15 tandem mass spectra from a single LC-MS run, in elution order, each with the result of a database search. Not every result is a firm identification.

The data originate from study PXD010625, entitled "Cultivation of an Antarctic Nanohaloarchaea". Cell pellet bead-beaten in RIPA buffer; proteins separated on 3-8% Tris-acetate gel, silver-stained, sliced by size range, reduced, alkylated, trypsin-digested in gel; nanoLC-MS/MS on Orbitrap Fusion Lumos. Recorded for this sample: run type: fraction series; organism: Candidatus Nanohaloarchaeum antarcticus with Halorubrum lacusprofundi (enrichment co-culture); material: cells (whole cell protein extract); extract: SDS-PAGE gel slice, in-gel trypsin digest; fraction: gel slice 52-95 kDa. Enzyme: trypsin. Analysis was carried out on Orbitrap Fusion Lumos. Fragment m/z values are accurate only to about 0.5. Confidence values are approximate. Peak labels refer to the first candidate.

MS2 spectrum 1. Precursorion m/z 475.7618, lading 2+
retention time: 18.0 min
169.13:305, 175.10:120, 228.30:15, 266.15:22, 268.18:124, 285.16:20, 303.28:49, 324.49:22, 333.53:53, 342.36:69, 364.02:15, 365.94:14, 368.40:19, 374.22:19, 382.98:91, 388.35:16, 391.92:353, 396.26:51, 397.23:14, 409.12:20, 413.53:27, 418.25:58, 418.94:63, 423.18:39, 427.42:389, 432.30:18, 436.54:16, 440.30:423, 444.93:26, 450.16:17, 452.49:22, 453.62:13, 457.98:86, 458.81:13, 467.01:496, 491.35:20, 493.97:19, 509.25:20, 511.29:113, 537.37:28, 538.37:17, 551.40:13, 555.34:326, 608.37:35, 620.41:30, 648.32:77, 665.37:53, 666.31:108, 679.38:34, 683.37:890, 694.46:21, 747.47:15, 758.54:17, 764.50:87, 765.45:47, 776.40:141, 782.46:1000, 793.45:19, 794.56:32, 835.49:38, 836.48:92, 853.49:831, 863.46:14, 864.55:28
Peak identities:
175.10	y1
303.28	y2
440.30	y3
555.34	y4
683.37	y5
342.36	y5(2+)
782.46	y6
391.92	y6(2+)
853.49	y7
427.42	y7(2+)
169.13	b2
268.18	b3
396.26	b4
511.29	b5
648.32	b6
776.40	b7
423.18	y3-NH3
537.37	y4-H2O
665.37	y5-H2O
666.31	y5-NH3
764.50	y6-H2O
382.98	y6-H2O(2+)
835.49	y7-H2O
836.48	y7-NH3
620.41	a6
467.01	parent-H2O(2+)
397.23	b4 M+1
Peptide call: PAVQDHKR, probability 99%
Error: -0.3 ppm
Share of listed intensity explained: 87%
Bonds covered: 7 of 7

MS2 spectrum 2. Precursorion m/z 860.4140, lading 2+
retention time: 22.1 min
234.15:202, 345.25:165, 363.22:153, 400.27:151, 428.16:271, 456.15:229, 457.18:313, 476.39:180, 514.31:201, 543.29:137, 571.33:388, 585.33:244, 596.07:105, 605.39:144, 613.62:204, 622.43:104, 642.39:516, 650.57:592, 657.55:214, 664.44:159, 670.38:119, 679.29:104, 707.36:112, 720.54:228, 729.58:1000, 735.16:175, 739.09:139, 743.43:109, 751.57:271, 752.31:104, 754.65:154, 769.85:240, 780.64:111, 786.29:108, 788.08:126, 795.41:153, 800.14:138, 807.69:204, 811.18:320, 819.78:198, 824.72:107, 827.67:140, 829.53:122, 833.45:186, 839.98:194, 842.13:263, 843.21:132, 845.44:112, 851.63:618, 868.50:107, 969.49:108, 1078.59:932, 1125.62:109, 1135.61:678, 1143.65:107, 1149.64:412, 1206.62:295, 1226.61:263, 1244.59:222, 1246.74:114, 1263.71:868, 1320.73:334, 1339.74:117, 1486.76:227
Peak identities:
234.15	y2
363.22	y3
476.39	y4
664.44	y6
751.57	y7
1078.59	y10
1149.64	y11
1263.71	y12
729.58	y13(2+)
811.18	y14(2+)
457.18	b3
571.33	b4
642.39	b5
868.50	b7
969.49	b8
1143.65	b10
1244.59	b11
1486.76	b13
345.25	y3-H2O
1125.62	b10-H2O
1226.61	b11-H2O
1339.74	b12-H2O
543.29	a4
851.63	parent-H2O(2+)
Peptide call: VYH[Carbamidomethyl]NAPETSSTIESK, probability 70%

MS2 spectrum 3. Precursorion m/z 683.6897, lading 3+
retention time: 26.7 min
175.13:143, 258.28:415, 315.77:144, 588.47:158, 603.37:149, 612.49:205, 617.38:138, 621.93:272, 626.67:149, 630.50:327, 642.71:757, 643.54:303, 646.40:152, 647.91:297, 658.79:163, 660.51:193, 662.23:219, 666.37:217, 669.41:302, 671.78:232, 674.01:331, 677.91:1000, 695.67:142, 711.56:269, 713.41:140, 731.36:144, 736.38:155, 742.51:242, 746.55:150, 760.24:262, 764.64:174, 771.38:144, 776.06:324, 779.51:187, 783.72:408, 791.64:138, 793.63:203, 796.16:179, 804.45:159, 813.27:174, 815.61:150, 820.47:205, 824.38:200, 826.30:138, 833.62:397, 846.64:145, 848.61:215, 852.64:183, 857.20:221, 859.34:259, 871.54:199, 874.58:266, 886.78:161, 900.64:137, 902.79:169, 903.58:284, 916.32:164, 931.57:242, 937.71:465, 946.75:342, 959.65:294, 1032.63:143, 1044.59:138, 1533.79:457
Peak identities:
175.13	y1
258.28	y4(2+)
630.50	y5
315.77	y5(2+)
669.41	y11(2+)
776.06	y13(2+)
833.62	y14(2+)
711.56	b6
874.58	b7
931.57	b8
1032.63	b9
1533.79	b13
937.71	b16(2+)
742.51	y6-NH3
871.54	y7-NH3
660.51	y11-H2O(2+)
612.49	b5 or y5-H2O
Peptide call: LLRDNVYGTQEEDALRR with an M+1 precursor, probability 99%
Share of listed intensity explained: 31%
Bonds covered: 9 of 16

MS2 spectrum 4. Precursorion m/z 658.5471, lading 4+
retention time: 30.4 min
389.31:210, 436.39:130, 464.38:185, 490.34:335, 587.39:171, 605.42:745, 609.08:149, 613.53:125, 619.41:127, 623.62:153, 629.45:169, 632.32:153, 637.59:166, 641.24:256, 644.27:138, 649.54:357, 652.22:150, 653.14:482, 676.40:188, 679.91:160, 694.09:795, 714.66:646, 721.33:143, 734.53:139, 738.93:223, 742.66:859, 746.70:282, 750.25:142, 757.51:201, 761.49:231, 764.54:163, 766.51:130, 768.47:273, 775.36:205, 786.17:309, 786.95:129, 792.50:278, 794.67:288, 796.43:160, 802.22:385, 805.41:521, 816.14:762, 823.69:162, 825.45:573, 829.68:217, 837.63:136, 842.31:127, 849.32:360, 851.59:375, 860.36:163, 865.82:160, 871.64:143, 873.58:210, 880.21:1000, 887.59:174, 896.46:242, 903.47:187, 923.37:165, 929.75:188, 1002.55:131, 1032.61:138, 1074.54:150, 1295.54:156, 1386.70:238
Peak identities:
389.31	y5
490.34	y6
605.42	y7
768.47	y8
825.45	y9
896.46	y10
746.70	b12(2+)
587.39	y7-H2O
Peptide call: LGPLM[Carbamidomethyl]YDEDRDEPFAGYDTGAGGK, probability 10% or LGPLMYDEDRDE[Carbamidomethyl]PFAGYDTGAGGK, probability 5% or LGPLMYD[Carbamidomethyl]EDRDEPFAGYDTGAGGK, probability 5% or LGPLMYDEDRD[Carbamidomethyl]EPFAGYDTGAGGK, probability 5%
Same sequence; the site is what is uncertain.

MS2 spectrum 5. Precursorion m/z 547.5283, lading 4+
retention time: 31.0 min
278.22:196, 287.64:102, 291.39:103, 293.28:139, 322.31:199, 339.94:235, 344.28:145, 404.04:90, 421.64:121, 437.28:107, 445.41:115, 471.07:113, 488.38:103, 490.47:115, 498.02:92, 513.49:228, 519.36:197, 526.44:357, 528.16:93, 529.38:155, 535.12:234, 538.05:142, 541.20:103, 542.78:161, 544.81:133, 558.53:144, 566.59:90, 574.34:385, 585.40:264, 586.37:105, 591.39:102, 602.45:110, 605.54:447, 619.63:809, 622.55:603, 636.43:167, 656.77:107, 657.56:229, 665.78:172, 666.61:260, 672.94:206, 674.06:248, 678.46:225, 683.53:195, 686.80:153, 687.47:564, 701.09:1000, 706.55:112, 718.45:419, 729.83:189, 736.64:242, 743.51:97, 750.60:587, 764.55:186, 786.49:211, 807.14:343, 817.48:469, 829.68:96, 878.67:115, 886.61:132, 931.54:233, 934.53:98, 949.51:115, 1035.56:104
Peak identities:
322.31	y2
437.28	y3
574.34	y4
687.47	y5
344.28	y5(2+)
786.49	y6
949.51	y7
498.02	b8(2+)
526.44	b9(2+)
619.63	b10(2+)
701.09	b11(2+)
750.60	b12(2+)
807.14	b13(2+)
622.55	b15(3+)
931.54	y7-H2O
718.45	b6-H2O
Peptide call: RRPPQTEEGWYVLHDFR with an M+1 precursor, probability 99%
Share of listed intensity explained: 44%
Bonds covered: 8 of 16

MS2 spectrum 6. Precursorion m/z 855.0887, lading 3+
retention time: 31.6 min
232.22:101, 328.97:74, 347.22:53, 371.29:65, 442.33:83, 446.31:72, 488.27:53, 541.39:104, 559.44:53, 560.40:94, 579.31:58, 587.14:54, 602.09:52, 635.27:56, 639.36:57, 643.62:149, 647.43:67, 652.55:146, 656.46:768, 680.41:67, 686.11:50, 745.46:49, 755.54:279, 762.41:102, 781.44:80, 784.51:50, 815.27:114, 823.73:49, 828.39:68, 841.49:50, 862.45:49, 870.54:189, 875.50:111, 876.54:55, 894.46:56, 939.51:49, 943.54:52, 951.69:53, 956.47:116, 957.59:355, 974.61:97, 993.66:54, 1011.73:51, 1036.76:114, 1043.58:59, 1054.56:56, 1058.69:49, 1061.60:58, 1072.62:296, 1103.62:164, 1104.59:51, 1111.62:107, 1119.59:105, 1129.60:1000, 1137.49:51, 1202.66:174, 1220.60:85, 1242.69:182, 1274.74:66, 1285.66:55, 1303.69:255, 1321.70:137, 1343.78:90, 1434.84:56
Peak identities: no assignments
Peptide call: unassigned

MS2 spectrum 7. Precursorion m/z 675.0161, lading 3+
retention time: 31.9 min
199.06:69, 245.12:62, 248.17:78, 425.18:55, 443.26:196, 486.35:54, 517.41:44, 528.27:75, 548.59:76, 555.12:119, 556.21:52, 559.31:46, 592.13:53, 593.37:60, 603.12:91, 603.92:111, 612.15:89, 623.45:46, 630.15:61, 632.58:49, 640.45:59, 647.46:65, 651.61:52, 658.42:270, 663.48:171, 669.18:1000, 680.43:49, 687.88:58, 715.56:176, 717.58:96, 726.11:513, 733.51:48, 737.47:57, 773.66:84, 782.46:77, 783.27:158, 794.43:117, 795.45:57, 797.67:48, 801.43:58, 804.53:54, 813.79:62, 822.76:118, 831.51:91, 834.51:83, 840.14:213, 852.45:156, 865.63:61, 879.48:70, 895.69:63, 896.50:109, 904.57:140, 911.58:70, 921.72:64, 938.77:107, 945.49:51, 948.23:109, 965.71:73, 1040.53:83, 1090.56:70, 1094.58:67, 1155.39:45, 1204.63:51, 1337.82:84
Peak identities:
248.17	y2
658.42	y6
852.45	y7
965.71	y8
1094.58	y9
612.15	y10(2+)
1337.82	y11
726.11	y12(2+)
840.14	y14(2+)
904.57	y15(2+)
948.23	y16(2+)
801.43	b7
640.45	y6-H2O
834.51	y7-H2O
1204.63	y10-H2O
199.06	b2-NH3
783.27	b7-H2O
1040.53	b9-H2O
879.48	b15-H2O(2+)
443.26	y4-NH3 or b4-NH3
773.66	b13-H2O(2+) or y13-H2O(2+)
938.77	b16(2+) or y16-H2O(2+)
Peptide call: QSEDLLDQEIH[Carbamidomethyl]PTVITK, probability 70%

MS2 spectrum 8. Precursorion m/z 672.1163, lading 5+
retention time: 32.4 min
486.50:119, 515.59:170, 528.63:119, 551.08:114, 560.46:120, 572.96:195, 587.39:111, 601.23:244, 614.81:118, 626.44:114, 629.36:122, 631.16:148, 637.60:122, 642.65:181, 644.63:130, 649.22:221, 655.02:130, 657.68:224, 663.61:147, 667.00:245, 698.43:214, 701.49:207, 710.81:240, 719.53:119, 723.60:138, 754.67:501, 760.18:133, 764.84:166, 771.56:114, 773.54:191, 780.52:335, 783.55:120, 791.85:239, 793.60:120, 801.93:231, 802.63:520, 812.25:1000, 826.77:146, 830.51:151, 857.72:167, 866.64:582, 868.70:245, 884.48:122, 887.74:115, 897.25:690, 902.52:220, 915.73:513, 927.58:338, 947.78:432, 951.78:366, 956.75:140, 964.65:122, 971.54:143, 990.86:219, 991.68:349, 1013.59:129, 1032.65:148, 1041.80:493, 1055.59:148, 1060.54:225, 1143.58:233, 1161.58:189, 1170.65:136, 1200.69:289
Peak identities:
560.46	y4
723.60	y5
780.52	y6
927.58	y7
1055.59	y8
528.63	y8(2+)
1170.65	y9
754.67	y12(2+)
812.25	y13(2+)
868.70	y14(2+)
897.25	y15(2+)
947.78	y16(2+)
1041.80	y18(2+)
951.78	y26(3+)
773.54	b7
902.52	b8
1060.54	b10
1161.58	b11
884.48	b8-H2O
971.54	b9-H2O
1143.58	b11-H2O
Peptide call: AEFRGPDESATLTSTGIDSSYDKFGYTFHR with an M+1 precursor, probability 99%
Share of listed intensity explained: 43%
Bonds covered: 17 of 29

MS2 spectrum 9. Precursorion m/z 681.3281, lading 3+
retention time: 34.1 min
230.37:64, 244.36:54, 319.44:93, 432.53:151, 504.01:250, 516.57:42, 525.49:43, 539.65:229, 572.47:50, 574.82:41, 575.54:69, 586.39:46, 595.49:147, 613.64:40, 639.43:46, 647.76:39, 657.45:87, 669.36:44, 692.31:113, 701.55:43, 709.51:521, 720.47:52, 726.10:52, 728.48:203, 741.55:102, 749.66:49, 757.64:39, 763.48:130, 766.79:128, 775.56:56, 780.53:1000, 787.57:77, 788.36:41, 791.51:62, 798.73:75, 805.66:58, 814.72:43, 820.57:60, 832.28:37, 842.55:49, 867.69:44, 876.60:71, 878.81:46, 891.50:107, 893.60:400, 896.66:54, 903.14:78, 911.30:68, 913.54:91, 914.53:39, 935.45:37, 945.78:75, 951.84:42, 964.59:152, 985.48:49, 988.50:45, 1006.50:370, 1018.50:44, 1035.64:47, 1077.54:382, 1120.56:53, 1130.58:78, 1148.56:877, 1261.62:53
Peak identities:
319.44	y3
432.53	y4
595.49	y5
709.51	y6
780.53	y7
893.60	y8
964.59	y9
1035.64	y10
586.39	b5
891.50	b8
1006.50	b9
504.01	b9(2+)
1077.54	b10
539.65	b10(2+)
1148.56	b11
574.82	b11(2+)
1261.62	b12
805.66	b15(2+)
244.36	y2-H2O
763.48	y7-NH3
876.60	y8-NH3
639.43	b6-H2O
988.50	b9-H2O
1130.58	b11-H2O
657.45	b6 or y12(2+)
728.48	b7 or y14(2+)
Peptide call: AFEHTAAYDAAIANYLGSR with an M+1 precursor, probability 90%
Share of listed intensity explained: 72%
Bonds covered: 10 of 18

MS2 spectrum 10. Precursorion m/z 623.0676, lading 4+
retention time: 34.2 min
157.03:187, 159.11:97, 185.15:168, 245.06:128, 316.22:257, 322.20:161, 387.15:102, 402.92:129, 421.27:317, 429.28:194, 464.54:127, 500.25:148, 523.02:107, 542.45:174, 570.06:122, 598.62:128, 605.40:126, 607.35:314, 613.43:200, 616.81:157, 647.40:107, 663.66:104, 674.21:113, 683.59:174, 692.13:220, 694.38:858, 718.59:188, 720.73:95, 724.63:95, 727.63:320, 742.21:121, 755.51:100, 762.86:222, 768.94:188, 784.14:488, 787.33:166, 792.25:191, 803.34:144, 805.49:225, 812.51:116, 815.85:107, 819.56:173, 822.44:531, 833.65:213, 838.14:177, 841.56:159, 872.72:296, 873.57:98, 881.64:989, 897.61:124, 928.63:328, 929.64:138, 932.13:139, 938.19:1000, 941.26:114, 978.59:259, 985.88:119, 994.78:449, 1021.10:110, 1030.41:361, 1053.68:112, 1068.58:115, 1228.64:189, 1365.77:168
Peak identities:
322.20	y2
421.27	y3
607.35	y4
694.38	y5
822.44	y6
978.59	y8
1228.64	y10
1365.77	y11
683.59	y11(2+)
787.33	y13(2+)
838.14	y14(2+)
881.64	y15(2+)
938.19	y16(2+)
994.78	y17(2+)
663.66	y17(3+)
1030.41	y18(2+)
792.25	y21(3+)
185.15	b2
429.28	b4
500.25	b5
613.43	b6
755.51	b14(2+)
784.14	b15(2+)
833.65	b16(2+)
897.61	b17(2+)
941.26	b18(2+)
1021.10	y18-H2O(2+)
932.13	b18-H2O(2+)
159.11	imm(W)
Peptide call: LADEALISTHAHSYGVQSWVFR with an M+2 precursor, probability 99%
Share of listed intensity explained: 61%
Bonds covered: 17 of 21

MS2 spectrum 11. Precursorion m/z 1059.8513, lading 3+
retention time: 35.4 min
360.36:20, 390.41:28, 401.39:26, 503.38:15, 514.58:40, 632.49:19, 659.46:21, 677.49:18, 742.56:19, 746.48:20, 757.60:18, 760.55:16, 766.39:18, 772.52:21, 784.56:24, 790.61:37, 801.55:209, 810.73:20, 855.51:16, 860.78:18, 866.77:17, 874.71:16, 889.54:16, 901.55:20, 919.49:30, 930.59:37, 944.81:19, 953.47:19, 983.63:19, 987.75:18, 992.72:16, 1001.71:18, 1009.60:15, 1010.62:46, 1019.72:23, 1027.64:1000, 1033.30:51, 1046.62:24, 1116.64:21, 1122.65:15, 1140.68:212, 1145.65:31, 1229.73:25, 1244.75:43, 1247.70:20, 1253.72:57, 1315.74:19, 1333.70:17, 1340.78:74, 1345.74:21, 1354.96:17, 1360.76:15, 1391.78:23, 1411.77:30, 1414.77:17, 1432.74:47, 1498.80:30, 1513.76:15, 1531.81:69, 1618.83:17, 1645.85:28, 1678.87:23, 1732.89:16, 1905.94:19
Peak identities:
801.55	y7
401.39	y7(2+)
930.59	y8
1027.64	y9
514.58	y9(2+)
1140.68	y10
1253.72	y11
1340.78	y12
1411.77	y13
1498.80	y14
1645.85	y15
919.49	b8
1333.70	b12
1432.74	b13
1531.81	b14
1678.87	b15
659.46	b6-H2O
772.52	b7-H2O
901.55	b8-H2O
Peptide call: GETPYEIENGDKVVFSASIIPEPTNEGQR with an M+1 precursor, probability 99%
Share of listed intensity explained: 68%
Bonds covered: 12 of 28

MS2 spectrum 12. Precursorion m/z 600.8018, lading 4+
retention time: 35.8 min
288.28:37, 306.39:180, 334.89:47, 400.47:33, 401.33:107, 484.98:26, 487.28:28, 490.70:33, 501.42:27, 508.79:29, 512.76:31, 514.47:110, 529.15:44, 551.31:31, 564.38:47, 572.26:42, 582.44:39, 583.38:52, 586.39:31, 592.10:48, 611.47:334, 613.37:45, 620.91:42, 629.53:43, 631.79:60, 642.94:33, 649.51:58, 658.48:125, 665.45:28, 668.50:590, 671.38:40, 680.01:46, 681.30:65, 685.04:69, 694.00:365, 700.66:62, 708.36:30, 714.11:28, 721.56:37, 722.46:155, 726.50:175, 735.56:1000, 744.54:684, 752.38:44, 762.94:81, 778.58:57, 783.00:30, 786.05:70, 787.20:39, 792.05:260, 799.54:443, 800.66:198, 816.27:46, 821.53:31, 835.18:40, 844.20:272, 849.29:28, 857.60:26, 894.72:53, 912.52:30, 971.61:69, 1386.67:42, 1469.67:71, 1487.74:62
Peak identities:
288.28	y2
401.33	y3
514.47	y4
611.47	y5
306.39	y5(2+)
668.50	y6
334.89	y6(2+)
799.54	y7
529.15	b4
816.27	b6
586.39	b9(2+)
658.48	b11(2+)
1386.67	b12
694.00	b12(2+)
1487.74	b13
1469.67	b13-H2O
792.05	b14-H2O(2+)
735.56	b13-H2O(2+) or y14-NH3(2+)
800.66	y7 M+1
Peptide call: EDFHMRPEESGATLMGPLLIR with an M+1 precursor, probability 99%
Share of listed intensity explained: 57%
Bonds covered: 12 of 20

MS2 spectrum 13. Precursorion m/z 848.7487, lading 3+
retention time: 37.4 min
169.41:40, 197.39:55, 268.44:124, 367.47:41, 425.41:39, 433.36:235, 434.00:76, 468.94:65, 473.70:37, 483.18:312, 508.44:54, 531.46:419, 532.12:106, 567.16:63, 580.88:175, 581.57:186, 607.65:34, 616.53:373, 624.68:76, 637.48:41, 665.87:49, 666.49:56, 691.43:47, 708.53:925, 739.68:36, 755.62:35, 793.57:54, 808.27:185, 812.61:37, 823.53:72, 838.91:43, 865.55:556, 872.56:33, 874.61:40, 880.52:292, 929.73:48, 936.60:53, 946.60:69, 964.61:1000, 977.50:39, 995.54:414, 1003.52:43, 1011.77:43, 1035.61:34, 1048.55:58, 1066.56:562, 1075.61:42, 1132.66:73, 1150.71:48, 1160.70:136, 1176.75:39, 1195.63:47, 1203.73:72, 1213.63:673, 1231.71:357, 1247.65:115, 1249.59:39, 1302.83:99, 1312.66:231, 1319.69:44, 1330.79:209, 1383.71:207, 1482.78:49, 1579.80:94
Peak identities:
425.41	y3
708.53	y5
880.52	y7
995.54	y8
1066.56	y9
1213.63	y10
1312.66	y11
1383.71	y12
1482.78	y13
1579.80	y14
197.39	b3(2+)
508.44	b4
637.48	b5
865.55	b7
433.36	b7(2+)
964.61	b8
483.18	b8(2+)
531.46	b9(2+)
1160.70	b10
580.88	b10(2+)
1231.71	b11
616.53	b11(2+)
1330.79	b12
665.87	b12(2+)
739.68	b13(2+)
691.43	y5-NH3
977.50	y8-H2O
1048.55	y9-H2O
1195.63	y10-H2O
946.60	b8-H2O
936.60	a8
1132.66	a10
1302.83	a12
Peptide call: RVHDELDVPVAVFADGDPWSYR with an M+1 precursor, probability 99%
Share of listed intensity explained: 80%
Bonds covered: 14 of 21

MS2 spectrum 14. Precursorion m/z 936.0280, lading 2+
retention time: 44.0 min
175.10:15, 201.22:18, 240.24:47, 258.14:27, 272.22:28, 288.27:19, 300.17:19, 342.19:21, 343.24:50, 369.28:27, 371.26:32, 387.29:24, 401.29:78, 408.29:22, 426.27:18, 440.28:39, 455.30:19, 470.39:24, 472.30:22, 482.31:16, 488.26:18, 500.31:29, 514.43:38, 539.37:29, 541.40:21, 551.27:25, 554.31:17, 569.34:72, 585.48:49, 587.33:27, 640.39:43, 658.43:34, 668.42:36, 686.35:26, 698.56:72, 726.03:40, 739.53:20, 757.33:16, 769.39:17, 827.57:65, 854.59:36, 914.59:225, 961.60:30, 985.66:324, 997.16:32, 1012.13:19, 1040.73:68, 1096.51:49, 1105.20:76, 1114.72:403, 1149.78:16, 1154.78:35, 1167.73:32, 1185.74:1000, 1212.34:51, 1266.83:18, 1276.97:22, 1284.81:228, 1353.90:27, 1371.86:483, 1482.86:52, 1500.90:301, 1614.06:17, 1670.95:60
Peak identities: no assignments
Peptide call: no reliable match

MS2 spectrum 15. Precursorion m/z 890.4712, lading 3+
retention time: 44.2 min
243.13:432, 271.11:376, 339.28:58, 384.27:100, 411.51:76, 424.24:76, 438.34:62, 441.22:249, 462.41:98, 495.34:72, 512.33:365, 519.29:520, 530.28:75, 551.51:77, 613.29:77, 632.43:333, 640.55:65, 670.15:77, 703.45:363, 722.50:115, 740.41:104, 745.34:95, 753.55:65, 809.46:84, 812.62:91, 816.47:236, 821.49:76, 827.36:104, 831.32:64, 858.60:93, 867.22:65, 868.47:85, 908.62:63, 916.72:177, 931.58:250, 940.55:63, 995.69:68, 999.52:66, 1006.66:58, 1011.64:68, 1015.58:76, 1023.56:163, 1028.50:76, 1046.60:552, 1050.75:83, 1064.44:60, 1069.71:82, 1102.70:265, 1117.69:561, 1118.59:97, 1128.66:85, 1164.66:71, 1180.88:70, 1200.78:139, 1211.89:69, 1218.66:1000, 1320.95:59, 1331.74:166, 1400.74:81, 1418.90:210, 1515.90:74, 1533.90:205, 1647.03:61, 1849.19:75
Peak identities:
462.41	y4
519.29	y5
632.43	y6
703.45	y7
816.47	y8
931.58	y9
1046.60	y10
1117.69	y11
1218.66	y12
1331.74	y13
1418.90	y14
1533.90	y15
1647.03	y16
271.11	b2
384.27	b3
441.22	b4
512.33	b5
722.50	b7
821.49	b8
908.62	b9
1023.56	b10
670.15	b13(2+)
812.62	b16(2+)
1028.50	y10-H2O
1400.74	y14-H2O
1515.90	y15-H2O
424.24	b4-NH3
495.34	b5-NH3
1006.66	b10-NH3
243.13	a2
995.69	a10
1118.59	y11 M+1
Peptide call: [Carbamidomethyl]-NVLGAPIVSDLDSLTADDLAIGTVSR, probability 75%